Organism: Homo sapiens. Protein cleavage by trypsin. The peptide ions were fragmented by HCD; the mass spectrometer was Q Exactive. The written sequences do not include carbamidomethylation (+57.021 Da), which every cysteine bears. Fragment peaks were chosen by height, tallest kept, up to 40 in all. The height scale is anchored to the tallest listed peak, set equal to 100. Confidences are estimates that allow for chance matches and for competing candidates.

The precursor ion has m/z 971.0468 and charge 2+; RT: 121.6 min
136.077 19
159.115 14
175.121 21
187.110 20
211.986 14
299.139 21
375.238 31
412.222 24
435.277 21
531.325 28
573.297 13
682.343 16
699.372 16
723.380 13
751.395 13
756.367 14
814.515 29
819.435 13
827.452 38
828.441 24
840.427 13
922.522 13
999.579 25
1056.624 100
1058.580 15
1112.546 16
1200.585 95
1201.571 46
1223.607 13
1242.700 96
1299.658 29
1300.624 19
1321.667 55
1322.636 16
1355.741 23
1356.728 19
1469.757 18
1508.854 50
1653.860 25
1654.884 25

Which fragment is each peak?
175.121 = y1 +R, 375.238 = y3 +SI, 531.325 = y5 +GV, 814.515 = y8 +GLL, 999.579 = y10 +GQ, 1056.624 = y11 +G, 1242.700 = y12 +W, 827.452 = y16(2+), 187.110 = b2 +SV, 699.372 = b7, 1653.860 = b17, 682.343 = b7-NH3, 159.115 = a2, 299.139 = internal PSN, 412.222 = internal PSNL

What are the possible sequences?
SVTPSNLWGGQGLLGVSIR
How sure: confident
Next best: -